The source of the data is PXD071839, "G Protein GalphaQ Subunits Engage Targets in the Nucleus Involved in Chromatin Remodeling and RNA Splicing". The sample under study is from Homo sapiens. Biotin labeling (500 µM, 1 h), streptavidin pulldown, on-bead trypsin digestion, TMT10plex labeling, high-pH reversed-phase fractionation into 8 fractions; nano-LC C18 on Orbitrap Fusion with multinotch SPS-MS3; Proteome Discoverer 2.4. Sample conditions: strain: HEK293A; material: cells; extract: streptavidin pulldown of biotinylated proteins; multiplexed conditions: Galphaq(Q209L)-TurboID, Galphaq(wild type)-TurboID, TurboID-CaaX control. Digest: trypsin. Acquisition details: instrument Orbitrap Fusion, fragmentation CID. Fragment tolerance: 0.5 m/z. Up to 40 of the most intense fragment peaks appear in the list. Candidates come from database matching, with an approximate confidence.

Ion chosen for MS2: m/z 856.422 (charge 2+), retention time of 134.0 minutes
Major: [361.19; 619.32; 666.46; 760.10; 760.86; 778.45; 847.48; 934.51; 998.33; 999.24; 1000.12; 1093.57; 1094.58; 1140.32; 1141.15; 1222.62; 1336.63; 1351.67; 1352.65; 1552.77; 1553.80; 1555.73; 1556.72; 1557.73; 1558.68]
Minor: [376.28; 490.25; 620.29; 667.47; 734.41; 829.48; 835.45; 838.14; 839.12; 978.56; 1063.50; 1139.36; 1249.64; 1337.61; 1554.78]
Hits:
1. [+304.2071]-ASWESLDEEWR (prob. 0.99)
Calculated mass: 1710.8174 Da
Share of listed intensity explained: 44%
Cleavages seen: 8 of 10
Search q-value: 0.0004
Protein's organism: Homo sapiens
Neutral mass: 1710.829 Da
Peak assignments: 361.19 y2; 376.28 b1; 490.25 y3; 619.32 y4; 620.29 y4 13C; 734.41 y5; 778.45 b4; 829.48 y6-H2O; 934.51 y7; 978.56 b6; 1063.50 y8; 1093.57 b7; 1094.58 b7 13C; 1222.62 b8; 1249.64 y9; 1336.63 y10; 1337.61 y10 13C; 1351.67 b9; 1352.65 b9 13C